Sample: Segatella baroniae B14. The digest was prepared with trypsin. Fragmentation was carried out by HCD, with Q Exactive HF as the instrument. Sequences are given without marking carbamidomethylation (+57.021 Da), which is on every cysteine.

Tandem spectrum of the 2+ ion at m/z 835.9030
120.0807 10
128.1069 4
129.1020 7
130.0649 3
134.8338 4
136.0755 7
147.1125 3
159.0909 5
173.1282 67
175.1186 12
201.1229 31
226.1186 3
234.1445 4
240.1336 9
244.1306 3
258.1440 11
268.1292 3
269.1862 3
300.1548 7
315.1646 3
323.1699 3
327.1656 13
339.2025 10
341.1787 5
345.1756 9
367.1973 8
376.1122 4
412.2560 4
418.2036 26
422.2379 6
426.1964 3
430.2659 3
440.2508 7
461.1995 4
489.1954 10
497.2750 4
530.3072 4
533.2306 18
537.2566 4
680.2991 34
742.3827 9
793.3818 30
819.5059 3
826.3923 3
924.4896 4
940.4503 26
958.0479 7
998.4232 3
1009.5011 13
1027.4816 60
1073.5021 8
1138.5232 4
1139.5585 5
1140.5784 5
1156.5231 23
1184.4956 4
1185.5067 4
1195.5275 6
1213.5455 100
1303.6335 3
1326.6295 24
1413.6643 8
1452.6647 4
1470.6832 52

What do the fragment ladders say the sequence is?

The precursor sits at m/z 835.9030 with charge 2+, so the neutral mass is 1669.791 Da.

y series, reading in from the C-terminus, initial value water plus a proton (19.018):
y1 175.1186: +156.1008 = R
y3 418.2036: +243.0850 = a gap that could be D + Q, or E + N, or G + W
y4 533.2306: +115.0270 = D
y5 680.2991: +147.0685 = F
y6 793.3818: +113.0827 = L/I
y7 940.4503: +147.0685 = F
y8 1027.4816: +87.0313 = S
y9 1156.5231: +129.0415 = E
y10 1213.5455: +57.0224 = G
y11 1326.6295: +113.0840 = L/I
y12 1413.6643: +87.0348 = S
y13 1470.6832: +57.0189 = G
Subtracting the last y ion from MH+: 200.12 = a gap that could be L/I + S, or T + V

Series: b; read from: N-terminus; start: a proton (1.007):
b2 201.1229: +200.1156 = a gap that could be L/I + S, or T + V
b3 258.1440: +57.0211 = G
b4 345.1756: +87.0316 = S

Putting the steps together: <gap 200.1156>GSLGESFLFD<gap 243.0850>R. This is not a full sequence. Read L as L or I.

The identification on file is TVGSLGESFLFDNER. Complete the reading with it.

200.1156 Da is TV, whose residues add up to 200.116.
243.0850 Da is NE, whose residues add up to 243.086.
Its calculated mass is 1669.795 Da, and the precursor gives 1669.791.

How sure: secure, 99%
Identified fragments: 175.1186 is y1; 418.2036 is y3; 533.2306 is y4; 680.2991 is y5; 793.3818 is y6; 940.4503 is y7; 1027.4816 is y8; 1156.5231 is y9; 1213.5455 is y10; 1326.6295 is y11; 1413.6643 is y12; 1470.6832 is y13; 201.1229 is b2; 258.1440 is b3; 345.1756 is b4; 1138.5232 is y9-H2O; 1195.5275 is y10-H2O; 1452.6647 is y13-H2O; 240.1336 is b3-H2O; 327.1656 is b4-H2O; 440.2508 is b5-H2O; 497.2750 is b6-H2O; 173.1282 is a2; 226.1186 is internal-VGS-H2O; 244.1306 is internal-VGS; 300.1548 is internal-LGE; 315.1646 is internal-GSLG; 120.0807 is imm F